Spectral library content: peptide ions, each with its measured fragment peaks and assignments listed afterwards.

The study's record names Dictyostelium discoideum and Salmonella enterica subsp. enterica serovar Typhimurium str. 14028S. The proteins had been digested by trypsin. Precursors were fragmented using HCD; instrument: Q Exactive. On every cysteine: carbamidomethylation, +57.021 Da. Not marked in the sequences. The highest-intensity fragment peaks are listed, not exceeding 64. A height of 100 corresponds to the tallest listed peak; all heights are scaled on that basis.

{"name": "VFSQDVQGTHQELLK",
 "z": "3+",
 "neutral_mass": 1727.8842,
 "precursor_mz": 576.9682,
 "peak_mz": [101.07, 105.07, 110.07, 120.08, 129.10, 130.09, 136.07, 139.04, 144.08, 147.11, 173.13, 175.12, 178.05, 181.06, 187.11, 200.14, 201.12, 207.11, 210.02, 212.02, 212.10, 216.10, 217.08, 219.15, 239.09, 242.19, 244.09, 247.14, 257.16, 260.20, 268.07, 285.07, 294.14, 311.17, 314.10, 316.13, 331.12, 355.07, 402.20, 430.19, 463.26, 477.27, 518.78, 527.29, 538.27, 559.26, 630.38, 634.34, 649.32, 666.32, 689.85, 698.36, 741.88, 767.43, 779.40, 815.40, 891.43, 925.51, 926.49, 1036.55, 1037.53, 1053.56, 1152.62, 1267.64],
 "int": [10, 7, 5, 100, 25, 15, 13, 3, 5, 25, 3, 5, 8, 3, 7, 3, 6, 3, 28, 21, 5, 16, 6, 56, 5, 3, 3, 19, 5, 12, 5, 10, 7, 10, 3, 5, 26, 17, 5, 6, 3, 10, 7, 3, 3, 3, 7, 9, 6, 3, 9, 3, 17, 7, 5, 3, 5, 17, 6, 11, 3, 10, 5, 6],
 "label": ["imm(Q)", "", "imm(H)", "imm(F)", "y1-H2O", "y1-NH3", "", "", "", "y1", "", "", "", "", "", "", "", "", "", "", "", "SQ internal", "", "a2", "", "y2-H2O", "QD internal", "b2", "", "y2", "", "", "", "", "", "", "SQD internal", "", "", "SQDV internal", "y8^2", "", "y9-NH3^2", "y9^2", "", "", "y5", "y11^2", "", "", "y12-NH3^2", "y12^2", "y13^2", "y6", "", "", "", "y8", "", "y9-NH3", "", "y9", "", ""]}
Confidence: very high